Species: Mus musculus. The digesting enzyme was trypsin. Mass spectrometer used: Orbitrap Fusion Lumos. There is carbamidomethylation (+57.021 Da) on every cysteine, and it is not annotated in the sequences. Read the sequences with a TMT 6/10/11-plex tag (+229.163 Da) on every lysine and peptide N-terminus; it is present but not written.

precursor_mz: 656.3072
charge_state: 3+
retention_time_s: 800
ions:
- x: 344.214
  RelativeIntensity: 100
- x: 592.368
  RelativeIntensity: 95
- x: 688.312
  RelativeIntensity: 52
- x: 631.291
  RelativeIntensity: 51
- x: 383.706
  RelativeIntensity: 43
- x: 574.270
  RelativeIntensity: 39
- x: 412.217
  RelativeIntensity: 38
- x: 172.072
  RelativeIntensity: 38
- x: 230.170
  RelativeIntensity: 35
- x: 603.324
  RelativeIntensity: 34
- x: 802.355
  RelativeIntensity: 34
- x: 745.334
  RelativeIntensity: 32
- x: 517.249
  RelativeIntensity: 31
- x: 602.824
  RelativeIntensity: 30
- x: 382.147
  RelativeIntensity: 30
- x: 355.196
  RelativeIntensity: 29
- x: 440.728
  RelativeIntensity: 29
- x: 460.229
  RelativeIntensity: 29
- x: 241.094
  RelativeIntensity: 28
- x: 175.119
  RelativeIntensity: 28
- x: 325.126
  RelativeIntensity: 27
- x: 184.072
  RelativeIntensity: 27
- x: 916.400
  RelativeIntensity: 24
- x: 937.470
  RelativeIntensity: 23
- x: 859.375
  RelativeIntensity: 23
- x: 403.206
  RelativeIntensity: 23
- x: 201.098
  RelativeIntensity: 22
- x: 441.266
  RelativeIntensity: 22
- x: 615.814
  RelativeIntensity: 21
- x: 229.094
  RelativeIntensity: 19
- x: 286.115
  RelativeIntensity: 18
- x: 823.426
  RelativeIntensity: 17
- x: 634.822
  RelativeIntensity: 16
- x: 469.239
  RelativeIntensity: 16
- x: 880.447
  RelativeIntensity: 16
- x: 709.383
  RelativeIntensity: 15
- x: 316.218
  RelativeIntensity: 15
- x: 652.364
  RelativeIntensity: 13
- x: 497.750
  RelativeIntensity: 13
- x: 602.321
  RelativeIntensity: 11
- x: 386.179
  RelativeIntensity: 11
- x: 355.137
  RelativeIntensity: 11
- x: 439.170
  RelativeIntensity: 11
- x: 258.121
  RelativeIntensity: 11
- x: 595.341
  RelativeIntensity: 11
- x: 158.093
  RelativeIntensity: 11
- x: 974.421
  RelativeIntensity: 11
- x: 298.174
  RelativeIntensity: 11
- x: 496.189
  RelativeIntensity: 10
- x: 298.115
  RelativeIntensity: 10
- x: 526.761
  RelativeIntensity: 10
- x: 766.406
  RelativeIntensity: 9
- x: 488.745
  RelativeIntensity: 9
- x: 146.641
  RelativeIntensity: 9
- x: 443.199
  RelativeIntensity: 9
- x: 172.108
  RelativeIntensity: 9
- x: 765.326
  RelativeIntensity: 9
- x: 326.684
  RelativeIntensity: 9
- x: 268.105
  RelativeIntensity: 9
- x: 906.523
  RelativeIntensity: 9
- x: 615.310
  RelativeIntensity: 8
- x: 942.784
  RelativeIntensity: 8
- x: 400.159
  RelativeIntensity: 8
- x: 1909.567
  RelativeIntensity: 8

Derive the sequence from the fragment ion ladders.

Neutral mass 1965.900 Da (precursor m/z 656.3072, 3+).

The y series is read from the C-terminus and starts from water plus a proton (19.018):
y1 175.119: +156.101 = R
y ion 403.206: +228.087 = a gap that may be M + P, or N + N (this step gives no order)
y ion 460.229: +57.023 = G
y ion 517.249: +57.020 = G
y ion 574.270: +57.021 = G
y ion 631.291: +57.021 = G
y ion 688.312: +57.021 = G
y ion 745.334: +57.022 = G
y ion 802.355: +57.021 = G
y ion 859.375: +57.020 = G
y ion 916.400: +57.025 = G
Between the last y ion and the whole peptide (MH+): 1050.51 = residues not identified by this step

In the b series, reading runs from the N-terminus and begins at a proton (1.007):
b1 344.214: +343.207 = N with the terminal +229.16
b2 441.266: +97.052 = P
b4 595.341: +154.075 = a gap that may be G + P (this step gives no order)
b5 652.364: +57.023 = G
b6 709.383: +57.019 = G
b7 766.406: +57.023 = G
b8 823.426: +57.020 = G
b9 880.447: +57.021 = G
b10 937.470: +57.023 = G

Joining the ladders at b 937.470 and y 916.400: 114.04 = possibly N, or G + G

Putting the steps together: NP[154.075]GGGGGG[114.04]GGGGGGGGG[228.087]R. This is not a full sequence.

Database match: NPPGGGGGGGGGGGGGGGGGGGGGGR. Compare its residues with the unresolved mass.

- PG: calculated 154.074, observed 154.075
- GG: calculated 114.043, observed 114.04
- GGGG: calculated 228.086, observed 228.087
Calculated mass 1965.895 Da; observed 1965.900 Da.

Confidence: 0.99
Fragment ions: 175.119: y1; 403.206: y5; 460.229: y6; 517.249: y7; 574.270: y8; 631.291: y9; 688.312: y10; 745.334: y11; 802.355: y12; 859.375: y13; 916.400: y14; 344.214: b1; 441.266: b2; 595.341: b4; 652.364: b5; 709.383: b6; 766.406: b7; 823.426: b8; 880.447: b9; 937.470: b10; 158.093: y1-NH3; 386.179: y5-NH3; 443.199: y6-NH3; 316.218: a1; 172.072: internal-GGG; 229.094: internal-GGGG; 230.170: tag ion